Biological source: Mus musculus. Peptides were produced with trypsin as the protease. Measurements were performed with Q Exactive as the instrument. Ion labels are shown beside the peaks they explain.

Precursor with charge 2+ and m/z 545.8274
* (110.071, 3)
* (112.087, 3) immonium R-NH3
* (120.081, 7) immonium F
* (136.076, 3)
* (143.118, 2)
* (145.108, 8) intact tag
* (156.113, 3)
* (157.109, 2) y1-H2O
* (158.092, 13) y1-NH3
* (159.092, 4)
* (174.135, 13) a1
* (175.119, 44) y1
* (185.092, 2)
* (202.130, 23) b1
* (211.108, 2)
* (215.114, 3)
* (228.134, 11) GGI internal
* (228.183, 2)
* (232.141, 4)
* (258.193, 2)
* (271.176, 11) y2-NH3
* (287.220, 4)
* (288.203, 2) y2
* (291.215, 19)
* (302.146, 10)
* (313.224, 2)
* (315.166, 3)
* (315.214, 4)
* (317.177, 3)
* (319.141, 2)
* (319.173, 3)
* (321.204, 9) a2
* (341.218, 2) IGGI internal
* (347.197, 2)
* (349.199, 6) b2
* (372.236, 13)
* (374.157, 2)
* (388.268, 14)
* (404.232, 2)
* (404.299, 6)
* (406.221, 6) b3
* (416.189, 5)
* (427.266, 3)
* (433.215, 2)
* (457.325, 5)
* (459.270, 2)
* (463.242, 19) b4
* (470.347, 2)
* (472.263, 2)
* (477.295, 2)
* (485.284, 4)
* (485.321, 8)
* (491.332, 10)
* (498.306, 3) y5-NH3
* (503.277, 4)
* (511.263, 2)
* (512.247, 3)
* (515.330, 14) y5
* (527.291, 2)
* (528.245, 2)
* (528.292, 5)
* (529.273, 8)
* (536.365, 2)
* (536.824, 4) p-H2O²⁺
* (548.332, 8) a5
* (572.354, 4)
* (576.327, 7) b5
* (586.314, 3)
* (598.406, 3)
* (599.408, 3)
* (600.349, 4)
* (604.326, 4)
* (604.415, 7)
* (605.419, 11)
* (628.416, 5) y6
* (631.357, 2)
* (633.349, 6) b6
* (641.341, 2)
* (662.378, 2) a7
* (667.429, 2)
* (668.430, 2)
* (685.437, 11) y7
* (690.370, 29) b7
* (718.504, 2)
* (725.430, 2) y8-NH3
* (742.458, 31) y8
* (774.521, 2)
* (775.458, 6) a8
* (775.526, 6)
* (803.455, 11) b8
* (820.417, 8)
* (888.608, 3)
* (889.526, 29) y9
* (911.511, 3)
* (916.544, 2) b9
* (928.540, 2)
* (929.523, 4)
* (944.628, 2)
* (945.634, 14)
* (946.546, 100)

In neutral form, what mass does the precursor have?
Neutral mass = 2 × (m/z − 1.00728) = 1089.640 Da.

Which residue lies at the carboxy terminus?
R, arginine.

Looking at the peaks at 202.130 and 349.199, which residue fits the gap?
The match is phenylalanine (F): gap 147.069, residue mass 147.068.

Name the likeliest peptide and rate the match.
(itraq4)-GFGGIGGILR
Probability: 99%
Next best: none

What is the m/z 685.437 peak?
Identity of m/z 685.437: y7 - the last 7 residues (GIGGILR), charge 1+.